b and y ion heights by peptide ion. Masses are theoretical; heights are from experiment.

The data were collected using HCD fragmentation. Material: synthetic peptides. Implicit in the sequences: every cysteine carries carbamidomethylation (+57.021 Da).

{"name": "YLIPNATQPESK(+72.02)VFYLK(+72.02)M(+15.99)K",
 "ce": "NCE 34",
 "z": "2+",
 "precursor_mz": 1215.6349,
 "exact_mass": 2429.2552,
 "mz_array": [147.113, 277.155, 294.148, 494.264, 607.348, 770.412, 917.480, 1016.549, 1021.019, 1303.697, 1529.792],
 "intensity_array": [12.5, 100.0, 43.3, 32.3, 26.7, 32.5, 33.9, 13.2, 12.1, 10.4, 88.5],
 "assignment": ["y1", "b2", "y2", "y3", "y4", "y5", "y6", "y7", "y16++", "y9", "y11"]}

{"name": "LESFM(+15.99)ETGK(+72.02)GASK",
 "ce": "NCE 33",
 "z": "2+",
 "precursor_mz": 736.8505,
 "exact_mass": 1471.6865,
 "mz_array": [147.113, 234.145, 243.134, 305.182, 330.166, 362.203, 619.341, 680.308, 720.389, 849.431, 996.467],
 "intensity_array": [100.0, 41.3, 81.7, 17.3, 36.8, 42.1, 26.0, 13.8, 22.9, 20.3, 13.4],
 "assignment": ["y1", "y2", "b2", "y3", "b3", "y4", "y6", "y12++", "y7", "y8", "y9"]}

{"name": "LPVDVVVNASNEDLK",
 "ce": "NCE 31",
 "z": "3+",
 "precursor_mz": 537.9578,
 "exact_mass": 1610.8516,
 "mz_array": [147.113, 211.144, 260.197, 310.213, 353.174, 375.224, 388.693, 425.239, 445.714, 504.266, 524.308, 544.783, 618.309, 623.376, 701.365, 705.341, 722.445, 776.378, 836.488, 890.421, 989.490],
 "intensity_array": [44.7, 13.2, 43.0, 3.8, 7.8, 9.8, 2.1, 11.1, 2.7, 9.8, 50.8, 1.9, 32.6, 100.0, 5.5, 59.5, 15.8, 25.9, 14.1, 13.3, 2.3],
 "assignment": ["y1", "b2", "y2", "b3", "y6++", "y3", "y7++", "b4", "y8++", "y4", "b5", "y10++", "y5", "b6", "y13++", "y6", "b7", "y7", "b8", "y8", "y9"]}

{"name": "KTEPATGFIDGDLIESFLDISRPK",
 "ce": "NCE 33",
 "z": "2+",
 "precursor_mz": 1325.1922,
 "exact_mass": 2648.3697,
 "mz_array": [147.113, 230.150, 244.166, 359.193, 400.267, 487.299, 527.282, 600.383, 628.330, 715.410, 828.494, 832.420, 945.504, 975.562, 1011.531, 1060.531, 1062.055, 1062.594, 1146.099, 1191.637, 1203.613, 1232.579, 1252.139, 1261.145, 1304.721, 1345.663, 1417.805, 1458.747, 1532.832, 1589.853, 1704.880, 1817.964, 1965.033],
 "intensity_array": [4.0, 5.5, 7.5, 21.2, 7.9, 21.5, 15.2, 100.0, 15.0, 23.5, 13.6, 17.2, 16.0, 16.3, 4.3, 46.2, 5.2, 44.9, 46.1, 53.3, 8.5, 17.2, 3.8, 8.6, 27.3, 6.4, 45.1, 8.8, 9.4, 85.2, 42.8, 27.6, 8.2],
 "assignment": ["y1", "b2", "y2", "b3", "y3", "y4", "b5", "y5", "b6", "y6", "y7", "b8", "b9", "y8", "y18++", "b10", "y19++", "y9", "y21++", "y10", "b22++", "b12", "b23++", "y23++", "y11", "b13", "y12", "b14", "y13", "y14", "y15", "y16", "y17"]}

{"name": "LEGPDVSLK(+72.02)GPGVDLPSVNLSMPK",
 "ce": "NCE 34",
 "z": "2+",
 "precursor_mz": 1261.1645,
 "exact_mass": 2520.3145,
 "mz_array": [243.134, 244.166, 300.155, 397.208, 650.352, 775.409, 811.420, 867.451, 1011.536, 1321.700, 1733.896, 1832.964],
 "intensity_array": [5.0, 19.4, 7.1, 58.9, 8.7, 52.8, 100.0, 11.6, 17.2, 6.1, 9.4, 4.9],
 "assignment": ["b2", "y2", "b3", "b4", "y12++", "b15++", "b8", "b17++", "b9", "b13", "b17", "b18"]}

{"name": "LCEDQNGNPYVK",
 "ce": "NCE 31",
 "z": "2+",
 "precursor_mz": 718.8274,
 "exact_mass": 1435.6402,
 "mz_array": [147.113, 246.181, 274.122, 403.165, 409.245, 460.235, 506.297, 620.340, 646.250, 662.285, 677.362, 760.293, 791.405, 817.315, 919.463, 931.357, 1028.410, 1034.490, 1163.533, 1323.563],
 "intensity_array": [49.6, 32.9, 61.5, 7.4, 26.0, 15.3, 100.0, 9.9, 4.8, 4.3, 32.6, 3.1, 40.3, 0.4, 9.1, 2.4, 0.4, 40.5, 57.6, 13.1],
 "assignment": ["y1", "y2", "b2", "b3", "y3", "y8++", "y4", "y5", "b5", "y11++", "y6", "b6", "y7", "b7", "y8", "b8", "b9", "y9", "y10", "y11"]}

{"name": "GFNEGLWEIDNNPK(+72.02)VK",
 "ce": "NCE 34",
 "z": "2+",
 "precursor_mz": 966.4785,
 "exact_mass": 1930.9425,
 "mz_array": [147.113, 205.097, 246.181, 319.140, 446.297, 448.183, 505.204, 543.350, 618.288, 657.393, 771.436, 804.367, 886.463, 933.410, 999.547, 1128.589, 1314.669, 1427.753, 1484.774],
 "intensity_array": [13.2, 14.8, 9.7, 15.2, 8.6, 8.5, 6.8, 100.0, 6.2, 18.7, 25.3, 5.3, 46.8, 3.6, 45.1, 57.7, 57.6, 7.3, 15.1],
 "assignment": ["y1", "b2", "y2", "b3", "y3", "b4", "b5", "y4", "b6", "y5", "y6", "b7", "y7", "b8", "y8", "y9", "y10", "y11", "y12"]}

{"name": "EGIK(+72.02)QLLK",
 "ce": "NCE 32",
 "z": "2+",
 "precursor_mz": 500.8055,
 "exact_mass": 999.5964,
 "mz_array": [147.113, 187.071, 260.197, 300.155, 314.669, 351.231, 373.281, 407.773, 436.284, 501.340, 628.330, 701.456, 741.414, 814.540, 854.498, 871.561],
 "intensity_array": [100.0, 14.8, 53.6, 8.3, 0.2, 11.0, 33.1, 17.8, 2.8, 75.4, 2.9, 76.4, 2.9, 8.4, 0.3, 7.3],
 "assignment": ["y1", "b2", "y2", "b3", "b5++", "y5++", "y3", "y6++", "y7++", "y4", "b5", "y5", "b6", "y6", "b7", "y7"]}

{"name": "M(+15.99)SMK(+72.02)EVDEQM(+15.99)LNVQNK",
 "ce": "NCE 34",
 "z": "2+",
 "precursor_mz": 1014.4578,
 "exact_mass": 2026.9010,
 "mz_array": [147.113, 235.075, 261.156, 366.115, 389.214, 488.283, 566.231, 602.326, 715.410, 1333.642],
 "intensity_array": [77.8, 54.1, 92.6, 35.4, 81.6, 64.8, 38.8, 100.0, 40.6, 33.0],
 "assignment": ["y1", "b2", "y2", "b3", "y3", "y4", "b4", "y5", "y6", "y11"]}

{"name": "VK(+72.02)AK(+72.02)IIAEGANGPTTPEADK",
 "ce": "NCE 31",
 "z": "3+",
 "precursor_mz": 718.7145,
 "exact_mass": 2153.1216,
 "mz_array": [147.113, 262.140, 280.140, 286.176, 300.192, 330.664, 333.177, 342.718, 371.229, 399.260, 429.714, 434.779, 458.225, 462.219, 499.300, 515.246, 527.811, 550.765, 559.272, 563.329, 571.345, 620.351, 648.862, 660.320, 679.315, 684.429, 761.368, 792.399, 797.513, 858.420, 868.550, 915.442, 947.002, 997.593, 1029.485, 1054.614, 1100.522, 1125.651, 1157.543, 1286.586, 1357.623],
 "intensity_array": [9.9, 12.2, 2.2, 5.4, 29.6, 0.2, 14.8, 3.8, 15.6, 23.4, 21.1, 20.2, 2.4, 4.6, 9.1, 2.0, 5.9, 0.1, 100.0, 0.6, 39.1, 0.3, 3.8, 20.9, 0.3, 57.4, 12.0, 0.7, 23.0, 42.9, 9.5, 31.5, 0.4, 0.9, 19.4, 2.9, 1.2, 0.9, 7.6, 3.0, 3.5],
 "assignment": ["y1", "y2", "y5++", "b4++", "b2", "y6++", "y3", "b5++", "b3", "b6++", "y8++", "b7++", "y9++", "y4", "b8++", "y10++", "b9++", "y11++", "y5", "b10++", "b4", "b11++", "b12++", "y6", "y14++", "b5", "y7", "y16++", "b6", "y8", "b7", "y9", "b18++", "b8", "y10", "b9", "y11", "b10", "y12", "y13", "y14"]}

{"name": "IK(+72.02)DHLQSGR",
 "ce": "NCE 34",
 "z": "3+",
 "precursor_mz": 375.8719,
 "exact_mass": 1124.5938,
 "mz_array": [175.119, 232.140, 314.207, 319.172, 349.191, 406.704, 447.231, 506.762, 560.315, 566.293, 697.374, 812.401],
 "intensity_array": [100.0, 8.5, 4.6, 37.4, 25.2, 13.0, 56.8, 17.1, 79.2, 9.9, 20.8, 11.3],
 "assignment": ["y1", "y2", "b2", "y3", "y6++", "y7++", "y4", "y8++", "y5", "b4", "y6", "y7"]}

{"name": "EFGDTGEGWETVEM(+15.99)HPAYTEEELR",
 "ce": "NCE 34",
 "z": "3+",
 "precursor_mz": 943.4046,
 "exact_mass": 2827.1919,
 "mz_array": [175.119, 277.118, 288.203, 417.246, 546.288, 607.236, 622.799, 675.331, 696.317, 760.838, 776.378, 810.372, 860.896, 925.417, 939.442, 1010.479, 1018.457, 1046.968, 1107.532, 1111.489, 1140.000, 1244.591, 1391.626, 1520.669, 1720.785],
 "intensity_array": [20.8, 4.7, 17.8, 5.5, 7.9, 3.2, 3.8, 3.7, 4.1, 3.1, 10.8, 2.8, 8.9, 7.8, 10.8, 10.1, 4.0, 9.7, 100.0, 5.1, 2.5, 22.2, 5.8, 5.5, 3.2],
 "assignment": ["y1", "b2", "y2", "y3", "y4", "b6", "y10++", "y5", "y11++", "y12++", "y6", "y13++", "y14++", "y15++", "y7", "y8", "y16++", "y17++", "y9", "y18++", "y19++", "y10", "y11", "y12", "y14"]}

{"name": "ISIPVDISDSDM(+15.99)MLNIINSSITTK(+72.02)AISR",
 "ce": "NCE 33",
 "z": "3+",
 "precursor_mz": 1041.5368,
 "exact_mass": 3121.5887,
 "mz_array": [175.119, 201.123, 262.151, 314.207, 375.235, 446.272, 646.388, 848.484, 961.568, 1048.600, 1135.632, 1249.675, 1362.759],
 "intensity_array": [100.0, 26.6, 24.9, 18.0, 11.7, 11.5, 22.5, 42.0, 23.4, 26.1, 14.1, 45.5, 29.9],
 "assignment": ["y1", "b2", "y2", "b3", "y3", "y4", "y5", "y7", "y8", "y9", "y10", "y11", "y12"]}

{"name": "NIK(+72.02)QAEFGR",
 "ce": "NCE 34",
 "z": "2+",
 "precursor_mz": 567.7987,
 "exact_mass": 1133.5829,
 "mz_array": [175.119, 228.134, 232.140, 290.148, 354.177, 379.209, 428.250, 454.235, 508.251, 510.777, 579.289, 627.346, 707.347, 907.463, 960.479, 1020.547],
 "intensity_array": [17.6, 9.6, 6.2, 0.9, 1.1, 17.9, 12.4, 9.8, 11.1, 1.3, 39.5, 0.9, 54.8, 100.0, 0.9, 1.1],
 "assignment": ["y1", "b2", "y2", "y5++", "y6++", "y3", "b3", "y7++", "y4", "y8++", "y5", "b5", "y6", "y7", "b8", "y8"]}